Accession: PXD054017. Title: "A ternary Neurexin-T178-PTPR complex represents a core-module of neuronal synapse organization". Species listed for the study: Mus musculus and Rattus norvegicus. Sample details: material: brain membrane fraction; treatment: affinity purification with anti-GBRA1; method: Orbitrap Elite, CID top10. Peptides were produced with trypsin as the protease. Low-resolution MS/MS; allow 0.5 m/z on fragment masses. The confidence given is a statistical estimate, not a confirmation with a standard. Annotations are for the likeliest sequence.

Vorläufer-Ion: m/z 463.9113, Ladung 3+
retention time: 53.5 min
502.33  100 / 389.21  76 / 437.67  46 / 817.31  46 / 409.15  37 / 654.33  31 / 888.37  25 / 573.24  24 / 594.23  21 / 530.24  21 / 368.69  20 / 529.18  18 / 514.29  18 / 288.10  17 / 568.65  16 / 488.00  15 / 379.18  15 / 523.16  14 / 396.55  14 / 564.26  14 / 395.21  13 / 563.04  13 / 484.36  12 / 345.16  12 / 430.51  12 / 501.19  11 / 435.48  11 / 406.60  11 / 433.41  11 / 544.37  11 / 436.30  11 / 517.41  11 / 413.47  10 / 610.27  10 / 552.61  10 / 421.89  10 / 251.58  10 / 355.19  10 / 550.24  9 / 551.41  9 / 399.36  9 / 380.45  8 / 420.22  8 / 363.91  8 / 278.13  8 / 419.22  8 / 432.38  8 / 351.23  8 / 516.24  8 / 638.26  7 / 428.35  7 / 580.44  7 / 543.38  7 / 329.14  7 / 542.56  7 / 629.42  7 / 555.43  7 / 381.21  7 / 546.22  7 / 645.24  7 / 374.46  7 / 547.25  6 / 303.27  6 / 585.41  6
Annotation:
m/z 502.33: y(4)
m/z 389.21: y(3)
m/z 817.31: b(7)
m/z 409.15: b(7)^2
m/z 654.33: b(6)
m/z 888.37: b(8)
m/z 573.24: y(5)
m/z 368.69: y(6)^2
m/z 288.10: y(2)
m/z 345.16: b(3)
m/z 501.19: b(9)^2
m/z 555.43: y(5)-H2O
Candidate: LAC(+57.02)PPDYALTLR
Confidence: 99%
Also possible: n/a
Modified residues: carbamidomethylation on C3
Molecular formula: C62H100N16O18S
Calculated monoisotopic mass: 1388.7122 Da
Error: -0.1 ppm
Explained intensity: 41%
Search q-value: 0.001
Source protein: Neuroligin 4-like (Nlgn4l, B0F2B4)
Location: 867-878
Taxon: Mus musculus
Neutral mass: 1388.712 Da